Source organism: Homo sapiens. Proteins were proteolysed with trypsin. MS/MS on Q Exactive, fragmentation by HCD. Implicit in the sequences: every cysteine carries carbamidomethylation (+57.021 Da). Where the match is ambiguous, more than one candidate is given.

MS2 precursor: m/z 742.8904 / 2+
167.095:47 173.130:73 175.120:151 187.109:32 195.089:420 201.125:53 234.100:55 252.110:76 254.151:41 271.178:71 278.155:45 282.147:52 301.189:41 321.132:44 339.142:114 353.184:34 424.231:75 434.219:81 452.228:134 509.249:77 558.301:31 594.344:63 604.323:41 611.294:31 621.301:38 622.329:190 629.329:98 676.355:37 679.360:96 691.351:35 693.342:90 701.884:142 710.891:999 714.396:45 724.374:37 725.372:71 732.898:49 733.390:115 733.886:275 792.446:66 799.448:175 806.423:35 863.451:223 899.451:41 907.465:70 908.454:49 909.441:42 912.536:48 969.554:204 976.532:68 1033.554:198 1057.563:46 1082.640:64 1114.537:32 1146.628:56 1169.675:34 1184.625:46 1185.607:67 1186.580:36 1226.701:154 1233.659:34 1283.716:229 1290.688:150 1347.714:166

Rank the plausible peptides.
HGGSLGLGLAAM(+15.99)GTAR
Match confidence: 99%

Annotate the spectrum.
* 710.891 = precursor-CH4SO++
* 195.089 = b2
* 733.886 = precursor-H2O++
* 1283.716 = y15-CH4SO
* 863.451 = y9
* 969.554 = y11-CH4SO
* 1033.554 = y11
* 622.329 = b7
* 799.448 = y9-CH4SO
* 1347.714 = y15
* 1226.701 = y14-CH4SO
* 175.120 = y1
* 1290.688 = y14
* 452.228 = b5
* 339.142 = b4
* 679.360 = b8
* 693.342 = y7
* 434.219 = b5-H2O
* 509.249 = b6
* 252.110 = b3
* 424.231 = a5
* 173.130 = SL-CO internal
* 976.532 = y10
* 792.446 = b9
* 1082.640 = y12-CH4SO
* 1146.628 = y12
* 234.100 = b3-H2O
* 201.125 = SL internal
* 912.536 = y10-CH4SO
* 167.095 = a2
* 321.132 = b4-H2O
* 604.323 = b7-H2O
* 806.423 = y8
* 1233.659 = y13
* 1169.675 = y13-CH4SO
* 558.301 = y6-CH4SO

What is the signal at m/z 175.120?
The signal at m/z 175.120 corresponds to y1, namely the last residue (R), charge 1+.

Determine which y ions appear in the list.
y1, y7, y8, y9, y10, y11, y12, y13, y14 and y15.

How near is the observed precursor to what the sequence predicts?
By calculation the m/z is 742.8855, which means an error of +6.5 ppm.